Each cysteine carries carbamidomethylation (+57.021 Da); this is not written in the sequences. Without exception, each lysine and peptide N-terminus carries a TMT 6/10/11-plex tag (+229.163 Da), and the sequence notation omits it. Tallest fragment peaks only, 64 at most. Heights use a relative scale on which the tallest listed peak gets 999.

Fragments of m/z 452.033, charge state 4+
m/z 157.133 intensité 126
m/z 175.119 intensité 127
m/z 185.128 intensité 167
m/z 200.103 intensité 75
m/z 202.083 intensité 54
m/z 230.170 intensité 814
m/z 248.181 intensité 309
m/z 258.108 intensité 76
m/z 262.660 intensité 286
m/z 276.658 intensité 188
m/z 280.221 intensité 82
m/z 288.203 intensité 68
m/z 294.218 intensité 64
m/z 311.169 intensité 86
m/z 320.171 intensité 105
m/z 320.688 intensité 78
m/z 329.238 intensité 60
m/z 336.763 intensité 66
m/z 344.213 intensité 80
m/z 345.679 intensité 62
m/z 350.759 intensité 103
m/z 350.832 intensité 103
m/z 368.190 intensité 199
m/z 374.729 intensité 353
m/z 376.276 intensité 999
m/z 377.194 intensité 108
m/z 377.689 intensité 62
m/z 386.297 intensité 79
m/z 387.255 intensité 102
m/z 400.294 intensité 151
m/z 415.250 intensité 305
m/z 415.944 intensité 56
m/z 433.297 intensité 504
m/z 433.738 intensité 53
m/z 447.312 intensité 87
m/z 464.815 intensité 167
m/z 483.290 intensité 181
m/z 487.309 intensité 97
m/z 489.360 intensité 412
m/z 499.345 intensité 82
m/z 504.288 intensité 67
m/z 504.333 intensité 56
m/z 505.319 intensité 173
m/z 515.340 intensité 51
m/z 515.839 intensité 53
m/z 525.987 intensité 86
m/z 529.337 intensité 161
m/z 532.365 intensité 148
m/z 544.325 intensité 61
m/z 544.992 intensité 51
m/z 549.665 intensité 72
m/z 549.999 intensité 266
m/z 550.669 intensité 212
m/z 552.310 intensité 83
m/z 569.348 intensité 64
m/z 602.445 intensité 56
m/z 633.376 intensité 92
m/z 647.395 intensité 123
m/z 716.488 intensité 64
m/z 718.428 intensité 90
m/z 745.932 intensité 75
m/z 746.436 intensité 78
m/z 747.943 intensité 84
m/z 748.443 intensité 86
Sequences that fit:
#1 KLVEESREK - high
Modified residues: only the fixed ones; Calculated mass: 1804.1027 Da; Share of listed intensity explained: 32%; Cleavages seen: 7 of 8; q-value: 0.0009; Species: Homo sapiens; Residues the ladder does not order: S6-R7
Fragment assignments: 230.170 cleaved tag | 294.218 b1++ | 350.759 b2++ | 374.729 y4++ | 376.276 y1+ | 400.294 b3++ | 464.815 b4++ | 487.309 y2-H2O+ | 505.319 y2+ | 529.337 b5++

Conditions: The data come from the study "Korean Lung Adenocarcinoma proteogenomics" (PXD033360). The specimen is from Homo sapiens. Sample details: material: lung tissue; clinical group: never-smoker lung adenocarcinoma without EGFR or ALK alteration; extract: tryptic peptides, high-pH reversed-phase fraction, global proteome; fraction: 6. Protein digestion was performed with trypsin. MS/MS on Q Exactive, fragmentation by HCD.